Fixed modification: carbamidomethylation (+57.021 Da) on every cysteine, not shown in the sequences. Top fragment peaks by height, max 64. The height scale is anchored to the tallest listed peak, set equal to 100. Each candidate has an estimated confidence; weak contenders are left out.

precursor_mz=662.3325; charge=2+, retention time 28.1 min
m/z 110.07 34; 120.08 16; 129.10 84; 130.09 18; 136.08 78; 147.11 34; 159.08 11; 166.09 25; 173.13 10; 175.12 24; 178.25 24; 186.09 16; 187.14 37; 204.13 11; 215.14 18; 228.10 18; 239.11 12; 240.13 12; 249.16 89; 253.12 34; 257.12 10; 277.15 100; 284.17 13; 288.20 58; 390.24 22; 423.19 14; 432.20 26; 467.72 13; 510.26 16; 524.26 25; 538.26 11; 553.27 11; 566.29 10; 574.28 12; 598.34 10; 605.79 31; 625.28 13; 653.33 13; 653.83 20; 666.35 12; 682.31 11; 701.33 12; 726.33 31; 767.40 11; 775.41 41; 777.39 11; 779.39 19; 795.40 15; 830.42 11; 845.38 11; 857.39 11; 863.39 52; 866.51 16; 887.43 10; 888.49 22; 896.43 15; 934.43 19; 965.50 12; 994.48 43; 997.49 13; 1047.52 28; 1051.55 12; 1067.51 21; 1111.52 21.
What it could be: {"IYLAHTDKESF": "firm, 99%"}
Modifications: none
Formula: C61H90N14O19
Monoisotopic mass: 1322.6507 Da
Precursor mass error: -0.2 ppm
Matched intensity: 48%
Backbone bonds with an ion: 9 of 10
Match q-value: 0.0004
Precursor neutral mass: 1322.650 Da
Termini: one end was not made by the enzyme
Peak identities:
m/z 110.07 34 [H immonium]; 120.08 16 [F immonium]; 129.10 84 [n/a]; 130.09 18 [n/a]; 136.08 78 [Y immonium]; 147.11 34 [n/a]; 159.08 11 [n/a]; 166.09 25 [y1]; 173.13 10 [n/a]; 175.12 24 [n/a]; 178.25 24 [n/a]; 186.09 16 [n/a]; 187.14 37 [n/a]; 204.13 11 [n/a]; 215.14 18 [n/a]; 228.10 18 [n/a]; 239.11 12 [HT internal]; 240.13 12 [n/a]; 249.16 89 [a2]; 253.12 34 [y2]; 257.12 10 [n/a]; 277.15 100 [b2]; 284.17 13 [n/a]; 288.20 58 [n/a]; 390.24 22 [b3]; 423.19 14 [y7-H2O 2+]; 432.20 26 [y7 2+]; 467.72 13 [y8 2+]; 510.26 16 [y4]; 524.26 25 [y9 2+]; 538.26 11 [n/a]; 553.27 11 [n/a]; 566.29 10 [n/a]; 574.28 12 [n/a]; 598.34 10 [b5]; 605.79 31 [y10 2+]; 625.28 13 [y5]; 653.33 13 [precursor-H2O 2+]; 653.83 20 [precursor-H2O 2+ M+1]; 666.35 12 [n/a]; 682.31 11 [n/a]; 701.33 12 [n/a]; 726.33 31 [y6]; 767.40 11 [n/a]; 775.41 41 [n/a]; 777.39 11 [n/a]; 779.39 19 [n/a]; 795.40 15 [n/a]; 830.42 11 [n/a]; 845.38 11 [y7-H2O]; 857.39 11 [n/a]; 863.39 52 [y7]; 866.51 16 [n/a]; 887.43 10 [n/a]; 888.49 22 [n/a]; 896.43 15 [n/a]; 934.43 19 [y8]; 965.50 12 [n/a]; 994.48 43 [n/a]; 997.49 13 [n/a]; 1047.52 28 [y9]; 1051.55 12 [n/a]; 1067.51 21 [n/a]; 1111.52 21 [n/a].

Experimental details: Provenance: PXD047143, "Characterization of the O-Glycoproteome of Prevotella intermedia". Derived from Prevotella intermedia ATCC 25611 = DSM 20706. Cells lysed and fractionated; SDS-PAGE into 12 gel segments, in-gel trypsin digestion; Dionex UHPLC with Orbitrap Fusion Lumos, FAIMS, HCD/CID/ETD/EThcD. Proteolysis: trypsin. Recorded on Orbitrap Fusion Lumos.